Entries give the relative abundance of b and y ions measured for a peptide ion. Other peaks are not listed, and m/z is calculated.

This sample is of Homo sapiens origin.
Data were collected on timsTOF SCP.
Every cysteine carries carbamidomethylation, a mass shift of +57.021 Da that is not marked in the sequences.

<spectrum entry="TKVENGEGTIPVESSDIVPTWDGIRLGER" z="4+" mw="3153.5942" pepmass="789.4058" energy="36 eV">
<MZ>329.218 361.183 400.741 408.198 458.254 458.722 572.304 601.817 613.325 629.325 630.368 650.344 699.878 743.452 756.420 758.368 800.474 813.934 815.389 857.450 900.966 916.437 965.487 1029.521</MZ>
<relInt>30 33 67 15 50 69 29 35 35 7 50 100 67 43 25 27 21 28 37 45 49 24 25 28</relInt>
<ann>"b3" "y3" "y7^2" "b8^2" "y8^2" "b9^2" "b5" "y10^2" "b12^2" "b6" "y5" "y11^2" "y12^2" "y6" "y13^2" "b7" "y7" "y14^2" "b8" "y15^2" "y16^2" "b9" "y17^2" "b10"</ann>
</spectrum>

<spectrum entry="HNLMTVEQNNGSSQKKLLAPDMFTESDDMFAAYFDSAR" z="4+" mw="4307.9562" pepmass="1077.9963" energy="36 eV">
<MZ>252.109 333.188 365.193 413.200 448.215 450.714 496.234 524.248 589.769 595.283 597.281 663.299 696.350 758.347 825.392 829.384 900.421 953.451 955.481 1012.023 1047.489 1047.542 1108.451</MZ>
<relInt>60 73 62 85 50 67 33 100 92 77 41 50 59 48 32 98 96 21 33 53 44 43 76</relInt>
<ann>"b2" "y3" "b3" "b7^2" "y4" "y8^2" "b4" "y9^2" "y10^2" "y5" "b5" "b12^2" "b6" "y6" "b7" "y7" "y8" "b8" "b17^2" "b18^2" "y9" "b19^2" "y19^2"</ann>
</spectrum>

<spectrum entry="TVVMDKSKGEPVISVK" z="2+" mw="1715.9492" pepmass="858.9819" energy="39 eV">
<MZ>333.213 446.297 546.259 642.419 828.483 956.578 1043.609</MZ>
<relInt>78 20 100 68 36 61 21</relInt>
<ann>"y3" "y4" "b5" "y6" "y8" "y9" "y10"</ann>
</spectrum>

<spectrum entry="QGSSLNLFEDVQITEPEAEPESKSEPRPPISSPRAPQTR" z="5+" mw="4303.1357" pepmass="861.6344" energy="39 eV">
<MZ>360.151 456.754 473.235 501.278 572.315 587.278 653.865 700.362 780.442 847.431 888.479 952.527 976.473 1091.500</MZ>
<relInt>57 61 58 38 19 51 100 50 72 30 44 69 30 9</relInt>
<ann>"b4" "y8^2" "b5" "y4" "y5" "b6" "y12^2" "b7" "y14^2" "b8" "y16^2" "y17^2" "b9" "b10"</ann>
</spectrum>

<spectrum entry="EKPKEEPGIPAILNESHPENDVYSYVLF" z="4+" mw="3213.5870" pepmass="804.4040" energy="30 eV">
<MZ>258.145 279.170 378.239 483.293 504.772 588.817 741.378 895.452 906.907 1008.536 1105.558</MZ>
<relInt>10 77 35 76 66 58 60 37 60 37 100</relInt>
<ann>"b2" "y2" "y3" "b4" "b9^2" "b11^2" "b6" "b8" "y15^2" "b9" "b20^2"</ann>
</spectrum>

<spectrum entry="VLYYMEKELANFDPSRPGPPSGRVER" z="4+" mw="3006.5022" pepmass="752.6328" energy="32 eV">
<MZ>376.223 403.230 539.286 696.379 751.373 753.892 800.437 857.413 919.966</MZ>
<relInt>48 55 29 36 24 100 47 65 52</relInt>
<ann>"b3" "y3" "b4" "y13^2" "b12^2" "y14^2" "y7" "b14^2" "y17^2"</ann>
</spectrum>

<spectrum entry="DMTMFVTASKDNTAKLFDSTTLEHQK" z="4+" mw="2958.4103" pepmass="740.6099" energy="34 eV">
<MZ>247.075 271.140 348.122 378.206 412.230 472.246 479.163 541.273 603.293 614.273 654.357 659.836 723.883 755.405 759.402 809.925 856.452 897.384 943.484 1058.511 1067.542 1205.580</MZ>
<relInt>69 57 100 6 94 76 30 6 38 58 18 32 41 47 33 28 26 23 41 22 45 29</relInt>
<ann>"b2" "y4^2" "b3" "y6^2" "y3" "y8^2" "b4" "y4" "y10^2" "b11^2" "y5" "y11^2" "y12^2" "y6" "y13^2" "y14^2" "y7" "b8" "y8" "y9" "y19^2" "y10"</ann>
</spectrum>

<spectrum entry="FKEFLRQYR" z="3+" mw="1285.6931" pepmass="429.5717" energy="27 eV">
<MZ>276.171 338.182 368.217 405.213 441.751 466.241 506.272 552.282 570.320</MZ>
<relInt>23 47 55 8 56 10 100 20 89</relInt>
<ann>"b2" "y2" "y5^2" "b3" "y6^2" "y3" "y7^2" "b4" "y8^2"</ann>
</spectrum>

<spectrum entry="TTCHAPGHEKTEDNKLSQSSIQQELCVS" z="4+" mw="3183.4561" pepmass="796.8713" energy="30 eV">
<MZ>363.133 365.149 478.233 500.192 571.229 607.276 675.299 863.393 910.423</MZ>
<relInt>38 76 60 43 54 18 100 31 8</relInt>
<ann>"b3" "y3" "y4" "b4" "b5" "y5" "b12^2" "y7" "b16^2"</ann>
</spectrum>

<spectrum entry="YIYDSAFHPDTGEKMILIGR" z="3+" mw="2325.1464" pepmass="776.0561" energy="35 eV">
<MZ>277.155 345.224 440.218 458.309 508.800 555.245 559.324 571.393 665.363 702.433 733.893 830.528 934.930 1025.507 1082.049 1329.719</MZ>
<relInt>59 26 32 64 64 100 57 56 86 22 56 24 39 47 57 68</relInt>
<ann>"b2" "y3" "b3" "y4" "y9^2" "b4" "y10^2" "y5" "y12^2" "y6" "y13^2" "y7" "b16^2" "y18^2" "y19^2" "y12"</ann>
</spectrum>

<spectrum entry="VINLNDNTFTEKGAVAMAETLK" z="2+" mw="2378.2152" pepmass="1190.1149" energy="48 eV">
<MZ>440.287 490.287 692.365 763.402 862.470</MZ>
<relInt>100 61 54 57 61</relInt>
<ann>"b4" "y4" "y6" "y7" "y8"</ann>
</spectrum>

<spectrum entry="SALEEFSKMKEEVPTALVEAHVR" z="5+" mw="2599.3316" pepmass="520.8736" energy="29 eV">
<MZ>411.246 447.761 482.283 546.812 576.292 611.326 677.314 710.394 754.869 823.478 894.516 995.563 1092.616</MZ>
<relInt>20 42 73 52 16 100 6 51 51 8 14 50 40</relInt>
<ann>"y3" "y8^2" "y4" "y10^2" "b10^2" "y5" "b6" "y6" "b13^2" "y7" "y8" "y9" "y10"</ann>
</spectrum>